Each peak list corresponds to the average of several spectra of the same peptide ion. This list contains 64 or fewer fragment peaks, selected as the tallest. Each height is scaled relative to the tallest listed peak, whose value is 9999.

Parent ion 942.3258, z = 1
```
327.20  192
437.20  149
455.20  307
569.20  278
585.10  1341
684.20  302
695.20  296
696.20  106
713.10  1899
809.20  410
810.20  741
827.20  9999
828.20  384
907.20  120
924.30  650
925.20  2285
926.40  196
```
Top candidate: C(pyrocam)DPNDQNP (very high)
Mods: cyclised carbamidomethylation on C1
Backbone bonds with an ion: 4 of 7
Protein: Sorbitol dehydrogenase (Sord, P27867)
Residues whose order the peaks leave open: C1-D2, P3-D5
Peak identities: 827.20 = b7; 925.20 = precursor-NH3; 713.10 = b6; 585.10 = b5; 924.30 = precursor-H2O; 809.20 = b7-H2O; 828.20 = b7 iso1; 684.20 = y6; 695.20 = b6-H2O

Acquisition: The sample derives from Rattus norvegicus. Ion dissociation was performed by CID. Fragment tolerance: 0.5 m/z.